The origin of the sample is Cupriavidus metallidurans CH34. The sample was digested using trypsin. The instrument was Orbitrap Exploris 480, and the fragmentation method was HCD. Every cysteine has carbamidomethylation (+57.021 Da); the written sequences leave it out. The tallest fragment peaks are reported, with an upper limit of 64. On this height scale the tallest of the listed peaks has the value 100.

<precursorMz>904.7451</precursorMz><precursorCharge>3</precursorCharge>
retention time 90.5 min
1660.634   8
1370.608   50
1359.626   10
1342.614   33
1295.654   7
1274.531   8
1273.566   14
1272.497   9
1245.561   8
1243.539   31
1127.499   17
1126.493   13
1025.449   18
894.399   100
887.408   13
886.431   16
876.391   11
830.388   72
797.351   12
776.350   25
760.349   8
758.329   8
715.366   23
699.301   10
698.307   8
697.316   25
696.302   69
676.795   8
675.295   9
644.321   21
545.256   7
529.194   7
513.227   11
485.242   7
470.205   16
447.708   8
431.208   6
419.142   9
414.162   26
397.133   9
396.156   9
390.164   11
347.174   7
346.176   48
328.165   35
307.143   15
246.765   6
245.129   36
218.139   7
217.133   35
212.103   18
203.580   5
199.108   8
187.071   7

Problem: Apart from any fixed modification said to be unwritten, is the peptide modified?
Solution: No reportable modification.

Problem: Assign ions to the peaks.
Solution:
307.143,y2 +CK
470.205,y3 +Y
696.302,y5 +PE
797.351,y6 +T
894.399,y7 +P
447.708,y7²⁺
1025.449,y8 +M
513.227,y8²⁺
1126.493,y9 +T
1273.566,y10 +F
1370.608,y11 +P
545.256,b5
644.321,b6 +V
715.366,b7 +A
830.388,b8 +D
1243.539,b12
1342.614,b13 +V
876.391,y7-H2O
676.795,y11-H2O²⁺
1274.531,b23-H2O²⁺
187.071,internal-DA
199.108,internal-PT
212.103,internal-PN
217.133,internal-PF-CO
245.129,internal-PF
328.165,internal-PFT-H2O
346.176,internal-PFT
390.164,internal-PEY
414.162,internal-DPNS
218.139,internal-PF-CO M+1
1127.499,y9 M+1

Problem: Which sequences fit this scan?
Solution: KTDAEVADPNSDVPFTMPTPEYCK - 99%

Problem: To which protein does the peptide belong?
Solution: Ubiquinol-cytochrome c reductase iron-sulfur subunit (petA, Q1LIC4), residues 90 to 113.

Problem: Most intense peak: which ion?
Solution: The ion y7 gives the peak at m/z 894.399; it corresponds to the last 7 residues (PTPEYCK), charge 1+.

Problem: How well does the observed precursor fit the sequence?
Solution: The error is +1.5 ppm relative to the theoretical m/z of 904.7438.

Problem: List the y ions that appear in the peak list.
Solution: y2, y3, y5, y6, y7, y8, y9, y10 and y11.